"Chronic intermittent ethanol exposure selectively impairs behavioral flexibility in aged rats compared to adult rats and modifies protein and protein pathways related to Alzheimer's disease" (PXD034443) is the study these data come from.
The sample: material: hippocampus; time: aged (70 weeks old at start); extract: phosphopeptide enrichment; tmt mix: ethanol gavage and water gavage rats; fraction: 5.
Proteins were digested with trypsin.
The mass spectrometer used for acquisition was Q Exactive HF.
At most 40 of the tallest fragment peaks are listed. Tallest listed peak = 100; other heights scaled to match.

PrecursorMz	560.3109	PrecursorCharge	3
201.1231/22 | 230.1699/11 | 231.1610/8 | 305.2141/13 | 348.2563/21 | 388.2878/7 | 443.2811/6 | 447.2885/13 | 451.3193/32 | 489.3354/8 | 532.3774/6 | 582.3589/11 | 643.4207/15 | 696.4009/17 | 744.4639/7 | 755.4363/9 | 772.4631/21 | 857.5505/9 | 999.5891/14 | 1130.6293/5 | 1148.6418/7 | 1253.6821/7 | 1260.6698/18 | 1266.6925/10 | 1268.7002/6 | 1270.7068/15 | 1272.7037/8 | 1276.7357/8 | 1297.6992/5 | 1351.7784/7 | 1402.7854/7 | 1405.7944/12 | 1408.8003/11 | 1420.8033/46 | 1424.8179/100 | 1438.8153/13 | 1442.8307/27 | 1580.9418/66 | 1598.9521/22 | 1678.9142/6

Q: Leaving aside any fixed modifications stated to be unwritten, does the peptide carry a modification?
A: Yes. Reportable: a TMTpro tag on the N-terminus, phosphorylation on S3 and a TMTpro tag on K8.

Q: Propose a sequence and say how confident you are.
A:
  (tmtpro)-RIS(ph)ELNMK(tmtpro)	99%

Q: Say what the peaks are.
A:
  451.3193 y1 +K(tmtpro)
  582.3589 y2 +M
  696.4009 y3 +N
  231.1610 b1++ +(tmtpro)-R
  643.4207 b3-H3PO4
  772.4631 b4-H3PO4
  443.2811 b5-H3PO4++
  999.5891 b6-H3PO4
  1130.6293 b7-H3PO4
  1678.9142 p
  305.2141 whole tag